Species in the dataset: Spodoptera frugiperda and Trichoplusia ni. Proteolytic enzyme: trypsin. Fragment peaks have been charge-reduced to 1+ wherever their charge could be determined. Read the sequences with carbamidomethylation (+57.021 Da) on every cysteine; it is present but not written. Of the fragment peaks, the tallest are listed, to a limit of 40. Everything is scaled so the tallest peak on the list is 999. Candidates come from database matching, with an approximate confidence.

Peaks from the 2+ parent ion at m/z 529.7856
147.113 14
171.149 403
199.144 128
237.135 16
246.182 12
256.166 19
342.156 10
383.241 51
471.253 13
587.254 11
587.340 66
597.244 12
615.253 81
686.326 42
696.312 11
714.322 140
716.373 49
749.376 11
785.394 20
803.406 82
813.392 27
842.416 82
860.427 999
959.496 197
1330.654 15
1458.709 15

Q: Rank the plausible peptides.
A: VVGSEGFHVK [0.99]

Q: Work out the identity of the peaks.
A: y1 (147.113), a2 (171.149), b2 (199.144), internal HV (237.135), y2 (246.182), b3 (256.166), internal GFH (342.156), y3 (383.241), y6 (716.373), y7-H2O (785.394), y7 (803.406), b8 (813.392), y8-H2O (842.416), y8 (860.427), y9 (959.496)